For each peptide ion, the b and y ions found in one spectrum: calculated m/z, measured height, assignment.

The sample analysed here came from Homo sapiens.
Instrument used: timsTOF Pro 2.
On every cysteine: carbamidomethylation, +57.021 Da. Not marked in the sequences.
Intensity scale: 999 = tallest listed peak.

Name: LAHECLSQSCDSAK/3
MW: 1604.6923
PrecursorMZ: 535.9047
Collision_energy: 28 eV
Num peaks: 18
290.623 331 y5++
305.182 324 y3+
322.187 211 b3+
406.192 317 b7++
420.209 278 y4+
441.685 341 y8++
451.230 169 b4+
513.737 257 b9++
580.240 246 y5+
611.261 489 b5+
667.272 999 y6+
724.345 148 b6+
746.811 341 y13++
795.330 355 y7+
811.377 109 b7+
882.362 253 y8+
1026.467 116 b9+
1155.477 162 y10+

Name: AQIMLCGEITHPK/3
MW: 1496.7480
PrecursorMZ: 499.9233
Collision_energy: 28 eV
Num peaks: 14
244.166 338 y2+
444.228 378 b4+
471.229 891 y8++
482.272 391 y4+
527.771 999 y9++
557.312 324 b5+
593.291 500 y10++
595.356 851 y5+
649.833 425 y11++
713.863 493 y12++
724.399 398 y6+
781.420 378 y7+
941.451 479 y8+
1054.535 61 y9+

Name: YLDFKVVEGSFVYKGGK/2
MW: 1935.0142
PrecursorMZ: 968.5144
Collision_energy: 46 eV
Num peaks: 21
389.251 867 y4+
392.182 834 b3+
539.250 889 b4+
552.314 680 y5+
651.382 724 y6+
667.345 999 b5+
766.413 615 b6+
798.451 406 y7+
865.482 702 b7+
942.504 889 y9+
994.524 582 b8+
1051.546 549 b9+
1071.547 714 y10+
1138.578 724 b10+
1170.615 648 y11+
1269.684 252 y12+
1285.646 867 b11+
1384.715 351 b12+
1397.779 527 y13+
1547.778 220 b13+
1675.873 637 b14+

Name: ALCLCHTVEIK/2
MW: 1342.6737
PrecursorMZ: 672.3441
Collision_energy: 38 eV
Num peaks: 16
185.128 87 b2+
260.197 970 y2+
345.159 659 b3+
389.239 659 y3+
458.243 999 b4+
488.308 669 y4+
589.356 640 y5+
726.414 475 y6+
755.333 524 b6+
856.380 737 b7+
886.445 921 y7+
955.449 582 b8+
999.529 854 y8+
1084.491 417 b9+
1159.560 87 y9+
1197.575 291 b10+

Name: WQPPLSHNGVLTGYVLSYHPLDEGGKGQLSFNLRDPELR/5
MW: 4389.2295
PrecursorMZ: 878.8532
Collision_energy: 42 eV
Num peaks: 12
288.203 509 y2+
315.145 458 b2+
412.198 299 b3+
514.298 579 y4+
558.783 509 b10++
846.426 490 b7+
958.503 999 y17++
1016.016 636 y18++
1075.545 293 b19++
1121.085 516 y20++
1302.648 229 b23++
1452.227 57 b27++